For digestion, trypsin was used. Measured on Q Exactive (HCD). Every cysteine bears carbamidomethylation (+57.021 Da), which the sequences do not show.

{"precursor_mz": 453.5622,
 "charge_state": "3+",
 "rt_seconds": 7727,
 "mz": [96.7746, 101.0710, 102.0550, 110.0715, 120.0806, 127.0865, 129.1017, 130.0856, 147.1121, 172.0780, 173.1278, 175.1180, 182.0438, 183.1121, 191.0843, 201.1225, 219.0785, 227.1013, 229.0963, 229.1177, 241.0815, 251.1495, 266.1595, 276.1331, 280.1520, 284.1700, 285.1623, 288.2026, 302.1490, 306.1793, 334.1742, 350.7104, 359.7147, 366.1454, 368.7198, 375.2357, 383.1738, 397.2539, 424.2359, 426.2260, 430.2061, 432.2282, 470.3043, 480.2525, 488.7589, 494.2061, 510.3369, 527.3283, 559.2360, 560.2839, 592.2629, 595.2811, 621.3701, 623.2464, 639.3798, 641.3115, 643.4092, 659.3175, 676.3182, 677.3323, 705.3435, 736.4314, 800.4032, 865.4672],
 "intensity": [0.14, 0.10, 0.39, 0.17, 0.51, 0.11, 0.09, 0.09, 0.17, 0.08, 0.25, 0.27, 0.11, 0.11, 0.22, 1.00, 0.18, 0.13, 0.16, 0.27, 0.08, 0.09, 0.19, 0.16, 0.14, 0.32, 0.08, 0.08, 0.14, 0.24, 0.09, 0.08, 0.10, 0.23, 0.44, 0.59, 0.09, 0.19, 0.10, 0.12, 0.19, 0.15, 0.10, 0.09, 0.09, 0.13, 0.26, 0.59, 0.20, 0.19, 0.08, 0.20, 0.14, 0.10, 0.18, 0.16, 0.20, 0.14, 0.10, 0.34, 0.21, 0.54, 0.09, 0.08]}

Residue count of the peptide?
It contains 11 residues.

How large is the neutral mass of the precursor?
1357.665 Da; that is (m/z − 1.00728) times 3.

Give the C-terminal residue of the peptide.
Lysine, i.e. K.

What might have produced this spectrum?
1) M(ox)AFQEPELLHK - 0.99

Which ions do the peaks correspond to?
| m/z | ion |
|---|---|
| 147.1121 | y1 |
| 284.1700 | y2 |
| 397.2539 | y3 |
| 510.3369 | y4 |
| 639.3798 | y5 |
| 736.4314 | y6 |
| 368.7198 | y6(2+) |
| 865.4672 | y7 |
| 219.0785 | b2 |
| 366.1454 | b3 |
| 494.2061 | b4 |
| 623.2464 | b5 |
| 129.1017 | y1-H2O |
| 130.0856 | y1-NH3 |
| 266.1595 | y2-H2O |
| 621.3701 | y5-H2O |
| 359.7147 | y6-H2O(2+) |
| 424.2359 | y7-H2O(2+) |
| 488.7589 | y8-NH3(2+) |
| 302.1490 | b3-CH4SO |
| 430.2061 | b4-CH4SO |
| 191.0843 | a2 |
| 432.2282 | p-CH4SO(3+) |
| 101.0710 | Imm-Q |
| 102.0550 | Imm-E |
| 110.0715 | Imm-H |
| 120.0806 | Imm-F |

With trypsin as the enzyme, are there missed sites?
No.

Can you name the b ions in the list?
b2, b3, b4 and b5.

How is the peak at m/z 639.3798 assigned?
The signal at m/z 639.3798 corresponds to y5, namely the last 5 residues (ELLHK), charge 1+.

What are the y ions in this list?
y1, y2, y3, y4, y5, y6 and y7.